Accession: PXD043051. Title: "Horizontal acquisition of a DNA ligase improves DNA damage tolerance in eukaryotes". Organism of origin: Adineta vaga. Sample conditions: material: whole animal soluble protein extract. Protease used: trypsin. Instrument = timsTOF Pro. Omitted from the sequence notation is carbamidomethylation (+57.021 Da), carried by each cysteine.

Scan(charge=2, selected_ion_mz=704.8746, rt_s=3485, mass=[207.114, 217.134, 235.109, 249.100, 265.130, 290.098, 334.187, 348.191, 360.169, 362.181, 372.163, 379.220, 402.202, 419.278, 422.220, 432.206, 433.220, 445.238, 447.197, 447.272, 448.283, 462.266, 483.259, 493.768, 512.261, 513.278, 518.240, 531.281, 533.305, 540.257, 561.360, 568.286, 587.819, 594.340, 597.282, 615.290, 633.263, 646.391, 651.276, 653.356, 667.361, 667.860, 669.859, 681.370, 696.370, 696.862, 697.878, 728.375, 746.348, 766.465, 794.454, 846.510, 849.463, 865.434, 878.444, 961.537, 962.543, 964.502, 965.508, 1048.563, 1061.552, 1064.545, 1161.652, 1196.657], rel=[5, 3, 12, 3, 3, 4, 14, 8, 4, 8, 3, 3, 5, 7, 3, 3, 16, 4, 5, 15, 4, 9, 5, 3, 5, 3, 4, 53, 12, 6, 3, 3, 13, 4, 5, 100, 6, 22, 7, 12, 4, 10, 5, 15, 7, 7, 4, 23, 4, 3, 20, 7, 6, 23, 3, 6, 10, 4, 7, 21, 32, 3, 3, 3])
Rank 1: AYLPVHIPASFHG [very strong, 99%]
Modifications: none
Monoisotopic mass: 1407.7299 Da
Explained intensity: 64%
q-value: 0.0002
Peak labels: 615.290 [y_6]; 531.281 [y_10^2]; 1061.552 [y_10]; 728.375 [y_7]; 865.434 [y_8]; 794.454 [b_7]; 433.220 [y_8^2]; 681.370 [b_6]; 447.272 [int. LPVH]; 334.187 [int. PVH]; 587.819 [y_11^2]; 235.109 [b_2]; 962.543 [b_9]; 348.191 [b_3]; 696.370 [precursor-NH3^2]; 540.257 [int. PASFH]; 447.197 [y_4]; 597.282 [y_6-H2O]; 207.114 [a_2]; 964.502 [y_9]; 667.361 [b_12^2]; 445.238 [b_4]; 518.240 [y_5]; 360.169 [y_3]; 1196.657 [b_11]; 766.465 [a_7]